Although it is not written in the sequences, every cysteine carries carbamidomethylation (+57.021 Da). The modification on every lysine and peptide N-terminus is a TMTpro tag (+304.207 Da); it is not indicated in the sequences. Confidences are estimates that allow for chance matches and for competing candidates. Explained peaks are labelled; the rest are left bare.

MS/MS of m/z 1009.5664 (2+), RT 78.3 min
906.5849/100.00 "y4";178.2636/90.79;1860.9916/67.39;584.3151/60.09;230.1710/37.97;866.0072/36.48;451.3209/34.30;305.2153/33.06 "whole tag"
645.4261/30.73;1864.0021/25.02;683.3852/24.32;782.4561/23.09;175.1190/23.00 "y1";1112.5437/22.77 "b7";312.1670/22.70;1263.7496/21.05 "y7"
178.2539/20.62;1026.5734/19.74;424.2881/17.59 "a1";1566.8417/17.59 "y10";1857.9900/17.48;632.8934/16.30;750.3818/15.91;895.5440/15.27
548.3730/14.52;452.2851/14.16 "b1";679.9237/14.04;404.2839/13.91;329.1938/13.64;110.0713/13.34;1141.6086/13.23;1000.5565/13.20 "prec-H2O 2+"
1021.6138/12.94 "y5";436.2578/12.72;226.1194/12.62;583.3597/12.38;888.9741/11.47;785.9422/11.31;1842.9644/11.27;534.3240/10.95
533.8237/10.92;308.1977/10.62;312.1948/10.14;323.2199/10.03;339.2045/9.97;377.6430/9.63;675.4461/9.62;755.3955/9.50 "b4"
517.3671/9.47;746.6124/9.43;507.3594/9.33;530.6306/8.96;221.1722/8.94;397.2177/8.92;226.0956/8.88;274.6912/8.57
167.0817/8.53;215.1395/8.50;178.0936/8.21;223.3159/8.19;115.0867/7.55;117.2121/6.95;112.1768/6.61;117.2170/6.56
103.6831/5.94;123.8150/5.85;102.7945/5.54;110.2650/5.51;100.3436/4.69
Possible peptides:
#1 FSSEELDKLWR, 99%
Modifications: only the fixed ones | Molecular formula: C80[13C]14H146N18[15N]4O26 | Calculated mass: 2017.1130 Da | Mass error: +2.6 ppm | Matched intensity: 23% | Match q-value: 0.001 | Species: Mus musculus | Residues whose order the peaks leave open: S2-E4, E5-L6, K8-W10

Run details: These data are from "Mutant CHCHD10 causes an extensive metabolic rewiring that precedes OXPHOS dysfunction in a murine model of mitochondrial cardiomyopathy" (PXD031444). This sample is of Mus musculus origin. Sample details: material: heart. Enzyme used for proteolysis: trypsin. The measurements used Orbitrap Fusion Lumos as the mass spectrometer and HCD for fragmentation.